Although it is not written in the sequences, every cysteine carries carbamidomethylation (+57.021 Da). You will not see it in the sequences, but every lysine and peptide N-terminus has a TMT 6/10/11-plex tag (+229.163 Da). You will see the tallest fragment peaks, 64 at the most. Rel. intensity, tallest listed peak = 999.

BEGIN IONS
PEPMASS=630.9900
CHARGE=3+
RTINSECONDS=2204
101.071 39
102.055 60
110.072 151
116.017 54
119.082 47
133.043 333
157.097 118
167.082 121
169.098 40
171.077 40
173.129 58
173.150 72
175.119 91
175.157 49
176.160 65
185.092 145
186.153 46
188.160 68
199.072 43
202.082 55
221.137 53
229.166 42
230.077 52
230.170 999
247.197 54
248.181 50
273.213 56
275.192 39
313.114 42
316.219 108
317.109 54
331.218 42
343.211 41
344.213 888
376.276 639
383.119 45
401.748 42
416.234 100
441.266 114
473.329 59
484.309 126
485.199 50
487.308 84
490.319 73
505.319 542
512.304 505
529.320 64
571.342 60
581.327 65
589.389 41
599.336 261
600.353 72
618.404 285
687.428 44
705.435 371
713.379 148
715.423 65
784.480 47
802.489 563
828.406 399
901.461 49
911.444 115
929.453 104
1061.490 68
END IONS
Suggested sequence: NPASNDTCPSLEK
Chance of being right: 90%
Modifications: only the fixed ones; Elemental formula: C73[13C]8H133N19[15N]2O28S; Precursor mass error: -4.1 ppm; Matched intensity: 81%; Cleavages seen: 12 of 12; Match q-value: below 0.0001; Precursor neutral mass: 1889.948 Da; Order not shown by the fragments: none
Assignments:
102.06	imm(E)
133.04	imm(C(cam))
157.10	PS-CO internal
167.08	PS-H2O internal
169.10	PA internal
185.09	PS internal
202.08	SN internal
230.08	ND internal
230.17	intact tag
316.22	a1
317.11	SND internal
344.21	b1
376.28	y1
401.75	y5++
441.27	b2
484.31	a3
485.20	PASND internal
487.31	y2-H2O
505.32	y2
512.30	b3
571.34	a4
581.33	b4-H2O
599.34	b4
618.40	y3
687.43	y4-H2O
705.44	y4
713.38	b5
784.48	y5-H2O
802.49	y5
828.41	b6
901.46	a7
911.44	b7-H2O
929.45	b7

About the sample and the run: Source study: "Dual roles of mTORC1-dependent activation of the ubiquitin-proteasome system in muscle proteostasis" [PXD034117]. Sample from Mus musculus. Sample conditions: material: skeletal muscle. Enzymatic digestion was performed using trypsin. MS/MS acquired on Q Exactive HF.